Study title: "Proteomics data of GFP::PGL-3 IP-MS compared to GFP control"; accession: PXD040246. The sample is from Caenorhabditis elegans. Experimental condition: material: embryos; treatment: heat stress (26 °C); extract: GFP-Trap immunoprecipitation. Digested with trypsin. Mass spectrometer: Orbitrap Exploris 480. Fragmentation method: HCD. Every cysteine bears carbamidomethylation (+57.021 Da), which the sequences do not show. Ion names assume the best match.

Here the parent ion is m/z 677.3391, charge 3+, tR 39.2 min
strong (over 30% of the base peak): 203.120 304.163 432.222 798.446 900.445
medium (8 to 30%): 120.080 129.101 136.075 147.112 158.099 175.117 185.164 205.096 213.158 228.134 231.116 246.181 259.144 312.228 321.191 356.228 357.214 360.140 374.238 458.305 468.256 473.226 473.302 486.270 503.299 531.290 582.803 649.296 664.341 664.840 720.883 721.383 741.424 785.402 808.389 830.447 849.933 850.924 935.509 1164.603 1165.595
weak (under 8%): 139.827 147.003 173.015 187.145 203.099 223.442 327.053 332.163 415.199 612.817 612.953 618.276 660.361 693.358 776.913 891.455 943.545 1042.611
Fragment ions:
- 175.117: y1
- 458.305: y4
- 741.424: y7
- 798.446: y8
- 935.509: y9
- 468.256: y9++
- 1164.603: y11
- 582.803: y11++
- 664.341: y12++
- 720.883: y13++
- 785.402: y14++
- 849.933: y15++
- 900.445: y16++
- 231.116: b2
- 332.163: b3
- 203.120: a2
- 360.140: int TEE
- 473.226: int TEEL
- 136.075: Imm-Y
- 664.840: y12++ M+1
- 721.383: y13++ M+1
Proposed peptide: MVTEELYTQHGPADLAVR 99%
Chemical formula: C88H140N24O29S | Precursor mass error: +0.8 ppm | Matched intensity: 47% | Bonds covered: 11 of 17 | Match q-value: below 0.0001 | Protein match: TPR_REGION domain-containing protein (CELE_Y106G6H.6, Q9U2Z4) | Protein's organism: Caenorhabditis elegans | Neutral mass: 2028.995 Da